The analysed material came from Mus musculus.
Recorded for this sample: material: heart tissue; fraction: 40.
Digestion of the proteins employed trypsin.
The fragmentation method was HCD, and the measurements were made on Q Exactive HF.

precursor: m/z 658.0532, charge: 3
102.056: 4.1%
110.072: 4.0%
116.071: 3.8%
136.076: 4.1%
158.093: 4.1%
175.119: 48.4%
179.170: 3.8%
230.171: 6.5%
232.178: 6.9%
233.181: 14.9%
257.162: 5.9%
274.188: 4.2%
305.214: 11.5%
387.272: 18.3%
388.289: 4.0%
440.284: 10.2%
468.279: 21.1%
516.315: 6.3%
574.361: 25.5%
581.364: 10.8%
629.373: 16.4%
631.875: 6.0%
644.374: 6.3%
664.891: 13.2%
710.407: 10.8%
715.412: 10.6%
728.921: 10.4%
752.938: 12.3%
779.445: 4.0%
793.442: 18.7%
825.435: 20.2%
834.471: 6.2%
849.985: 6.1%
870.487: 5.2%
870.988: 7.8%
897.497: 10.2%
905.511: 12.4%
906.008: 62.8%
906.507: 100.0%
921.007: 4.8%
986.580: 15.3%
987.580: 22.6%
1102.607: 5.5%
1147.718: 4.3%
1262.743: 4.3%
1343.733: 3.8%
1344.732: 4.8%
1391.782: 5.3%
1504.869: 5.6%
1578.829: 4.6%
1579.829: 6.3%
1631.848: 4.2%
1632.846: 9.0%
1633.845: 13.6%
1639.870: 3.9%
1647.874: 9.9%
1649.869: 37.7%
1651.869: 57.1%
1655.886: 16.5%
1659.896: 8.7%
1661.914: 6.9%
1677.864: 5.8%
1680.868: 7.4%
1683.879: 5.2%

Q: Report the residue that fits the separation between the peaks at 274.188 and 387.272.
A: The gap comes to 113.084. The residue that fits is leucine or isoleucine (L/I), residue mass 113.084.

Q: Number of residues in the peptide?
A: Residue count: 11.

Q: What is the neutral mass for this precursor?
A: Neutral mass = 3 × (m/z − 1.00728) = 1971.138 Da.

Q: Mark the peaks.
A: y(1) = 175.119; y(7)²⁺ = 574.361; b(1) = 468.279; b(4) = 825.435; b(8)²⁺ = 793.442; y(3) = 387.272; b(5)²⁺ = 629.373; precursor²⁺ = 986.580; b(6)²⁺ = 664.891; y(10)²⁺ = 752.938; tag ion = 305.214; b(2) = 581.364; b(3) = 710.407; y(6) = 715.412; b(7)²⁺ = 728.921; a(1) = 440.284; y(5) = 644.374; y(4) = 516.315; b(9)²⁺ = 849.985; y(8)²⁺ = 631.875; y(2)-NH3 = 257.162; y(10) = 1504.869; y(9) = 1391.782; y(8) = 1262.743; y(7) = 1147.718; y(2) = 274.188; y(1)-NH3 = 158.093; imm Y = 136.076; imm E = 102.056

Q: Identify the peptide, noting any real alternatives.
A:
  [TMTpro]-YLEDK[TMTpro]AQELVR: confident

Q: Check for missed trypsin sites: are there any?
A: Missed cleavage count: 1; located after K5.

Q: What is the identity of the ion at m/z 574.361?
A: mz=574.361; ion=y(7)²⁺; description=the last 7 residues (KAQELVR), charge 2+

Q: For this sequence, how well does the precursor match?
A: Theoretical m/z 658.0502; mass error +4.6 ppm.